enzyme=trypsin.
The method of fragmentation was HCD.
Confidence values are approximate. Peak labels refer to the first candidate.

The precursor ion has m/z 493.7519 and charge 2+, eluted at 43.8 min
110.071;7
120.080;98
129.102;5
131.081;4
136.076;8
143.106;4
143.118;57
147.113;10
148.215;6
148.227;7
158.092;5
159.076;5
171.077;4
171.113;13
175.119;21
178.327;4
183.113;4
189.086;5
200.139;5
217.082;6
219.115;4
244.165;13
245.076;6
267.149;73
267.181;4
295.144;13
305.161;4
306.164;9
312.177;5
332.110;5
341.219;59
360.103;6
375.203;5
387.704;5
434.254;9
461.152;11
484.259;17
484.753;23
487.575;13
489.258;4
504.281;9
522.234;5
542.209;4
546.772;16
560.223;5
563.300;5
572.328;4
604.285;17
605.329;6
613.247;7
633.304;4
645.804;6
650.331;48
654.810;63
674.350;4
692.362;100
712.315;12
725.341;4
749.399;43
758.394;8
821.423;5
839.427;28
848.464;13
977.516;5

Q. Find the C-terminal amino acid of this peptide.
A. Lysine (K)

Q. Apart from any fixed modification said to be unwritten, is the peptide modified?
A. Negative.

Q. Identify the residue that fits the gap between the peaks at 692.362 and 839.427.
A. The gap is 147.065, which matches phenylalanine (F), residue mass 147.068.

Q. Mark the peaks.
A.
- y1, 147.113
- y2, 244.165
- y3, 341.219
- y4, 504.281
- y5, 605.329
- y6, 692.362
- y7, 839.427
- b2, 295.144
- y1-H2O, 129.102
- y6-H2O, 674.350
- y7-H2O, 821.423
- a2, 267.149
- ST-H2O internal, 171.077
- ST internal, 189.086
- imm F, 120.080
- imm Y, 136.076

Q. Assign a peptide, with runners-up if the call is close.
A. FFSTYPPK
How sure: almost certain, 99%